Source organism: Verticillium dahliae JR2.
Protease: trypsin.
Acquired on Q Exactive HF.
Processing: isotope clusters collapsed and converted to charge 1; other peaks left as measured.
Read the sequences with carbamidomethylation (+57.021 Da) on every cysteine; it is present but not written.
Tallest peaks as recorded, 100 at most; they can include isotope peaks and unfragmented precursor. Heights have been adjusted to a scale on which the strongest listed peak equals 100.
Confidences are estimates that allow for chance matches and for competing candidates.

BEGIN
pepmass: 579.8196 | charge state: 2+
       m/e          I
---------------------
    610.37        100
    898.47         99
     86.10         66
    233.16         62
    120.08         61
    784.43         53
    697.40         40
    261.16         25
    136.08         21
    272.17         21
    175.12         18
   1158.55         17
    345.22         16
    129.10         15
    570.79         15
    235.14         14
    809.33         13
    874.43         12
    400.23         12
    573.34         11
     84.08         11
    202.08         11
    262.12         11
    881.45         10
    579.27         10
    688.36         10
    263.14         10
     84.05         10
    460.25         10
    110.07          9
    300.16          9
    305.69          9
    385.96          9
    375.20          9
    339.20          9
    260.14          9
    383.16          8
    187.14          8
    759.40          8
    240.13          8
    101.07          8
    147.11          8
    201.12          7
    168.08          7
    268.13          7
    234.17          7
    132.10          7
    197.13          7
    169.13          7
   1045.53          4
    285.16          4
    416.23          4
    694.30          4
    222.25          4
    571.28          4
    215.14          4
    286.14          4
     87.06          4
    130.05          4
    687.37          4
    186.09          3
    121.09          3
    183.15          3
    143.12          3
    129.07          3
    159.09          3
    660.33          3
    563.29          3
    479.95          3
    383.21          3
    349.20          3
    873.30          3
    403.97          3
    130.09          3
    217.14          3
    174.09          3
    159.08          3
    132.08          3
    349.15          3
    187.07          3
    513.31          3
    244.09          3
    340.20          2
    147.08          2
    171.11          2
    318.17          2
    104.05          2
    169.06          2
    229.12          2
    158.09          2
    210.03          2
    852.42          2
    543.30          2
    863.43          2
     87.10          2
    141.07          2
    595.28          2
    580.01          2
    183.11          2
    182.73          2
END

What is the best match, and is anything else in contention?
#1 LFNSSPIQPR (99%)

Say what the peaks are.
84.05: imm. Q-NH3; 86.10: imm. L/I; 87.06: imm. N; 87.10: imm. L/I isotope; 101.07: imm. Q; 120.08: imm. F; 121.09: imm. F isotope; 158.09: y1-NH3; 174.09: internal NS-CO; 175.12: y1; 202.08: internal NS; 233.16: a2; 234.17: a2 isotope; 261.16: b2; 262.12: internal FN; 272.17: y2; 305.69: y5^2; 339.20: internal PIQ; 340.20: y6-H2O^2; 349.15: internal FNS; 349.20: y6^2; 375.20: b3; 383.21: y3-NH3; 400.23: y3; 513.31: y4; 610.37: y5; 697.40: y6; 759.40: b7; 784.43: y7; 881.45: y8-NH3; 898.47: y8; 1045.53: y9

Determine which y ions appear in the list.
y1, y2, y3, y4, y5, y6, y7, y8 and y9.